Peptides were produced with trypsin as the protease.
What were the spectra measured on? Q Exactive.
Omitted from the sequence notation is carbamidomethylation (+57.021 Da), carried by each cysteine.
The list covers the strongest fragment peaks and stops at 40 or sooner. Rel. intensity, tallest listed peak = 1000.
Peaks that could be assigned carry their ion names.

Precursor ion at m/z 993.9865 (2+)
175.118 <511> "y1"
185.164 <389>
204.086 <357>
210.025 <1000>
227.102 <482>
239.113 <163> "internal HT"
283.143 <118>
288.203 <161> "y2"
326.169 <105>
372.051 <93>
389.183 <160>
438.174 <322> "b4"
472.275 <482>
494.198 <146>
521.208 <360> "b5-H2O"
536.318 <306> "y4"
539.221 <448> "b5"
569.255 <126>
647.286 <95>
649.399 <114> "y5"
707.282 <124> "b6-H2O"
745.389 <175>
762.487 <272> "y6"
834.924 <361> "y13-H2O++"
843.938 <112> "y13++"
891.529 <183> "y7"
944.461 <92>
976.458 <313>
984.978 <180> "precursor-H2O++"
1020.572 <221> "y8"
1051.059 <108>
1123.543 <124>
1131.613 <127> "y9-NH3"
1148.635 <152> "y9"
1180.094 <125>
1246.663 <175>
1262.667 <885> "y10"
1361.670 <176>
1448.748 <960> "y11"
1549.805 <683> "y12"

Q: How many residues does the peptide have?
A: A total of 16 residues.

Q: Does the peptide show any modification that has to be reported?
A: Negative.

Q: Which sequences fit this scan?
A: NGEHTWNQEELLTFLR, probability 99%

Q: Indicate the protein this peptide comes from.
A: Sulfhydryl oxidase (LOC106584316, A0A1S3PBL0), residues 523 to 538 (other genes whose proteins hold it: 1).

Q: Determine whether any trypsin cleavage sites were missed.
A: It has none.